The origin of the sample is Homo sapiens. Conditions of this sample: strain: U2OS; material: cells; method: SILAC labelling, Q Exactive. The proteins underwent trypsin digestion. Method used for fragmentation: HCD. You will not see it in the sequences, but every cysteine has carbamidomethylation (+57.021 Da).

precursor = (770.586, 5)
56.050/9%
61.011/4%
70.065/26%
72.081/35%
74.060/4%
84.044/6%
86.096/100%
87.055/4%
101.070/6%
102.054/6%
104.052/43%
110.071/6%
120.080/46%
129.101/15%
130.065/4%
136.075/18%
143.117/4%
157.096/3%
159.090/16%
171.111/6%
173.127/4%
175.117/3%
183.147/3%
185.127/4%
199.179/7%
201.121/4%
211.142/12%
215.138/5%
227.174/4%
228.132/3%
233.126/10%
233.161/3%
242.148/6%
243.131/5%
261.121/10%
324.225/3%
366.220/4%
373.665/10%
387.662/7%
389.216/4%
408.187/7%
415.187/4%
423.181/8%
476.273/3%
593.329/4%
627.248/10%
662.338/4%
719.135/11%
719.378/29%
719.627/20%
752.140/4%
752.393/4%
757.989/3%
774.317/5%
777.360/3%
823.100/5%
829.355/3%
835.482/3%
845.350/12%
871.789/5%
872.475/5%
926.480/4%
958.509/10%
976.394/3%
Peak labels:
175.117  y1 +R
662.338  y6
777.360  y7 +D
871.789  y22³⁺
958.509  y24³⁺ +PY
627.248  b5
774.317  b6 +F
387.662  b6²⁺
845.350  b7 +A
423.181  b7²⁺
976.394  b8 +M
173.127  internal SL-CO
201.121  internal SL
215.138  internal LT
228.132  internal NI
233.126  internal PY-CO
242.148  internal IQ
261.121  internal PY
389.216  internal FIQ
408.187  internal PYF
70.065  Imm-P
72.081  Imm-V
74.060  Imm-T
84.044  Imm-E-H2O
86.096  Imm-L/I
87.055  Imm-N
101.070  Imm-Q
102.054  Imm-E
104.052  Imm-M
110.071  Imm-H
120.080  Imm-F
136.075  Imm-Y
Call: HNIM[Oxidation]DFAMPYFIQVMKEYLTKVDKLDASESLR
Conf.: strong, 90%
Elemental formula: C173H270N42O51S3; Monoisotopic mass: 3847.8987 Da; Cleavages seen: 8 of 31; Source protein: Clathrin heavy chain 1 (CLTC, Q00610); Neutral mass: 3847.894 Da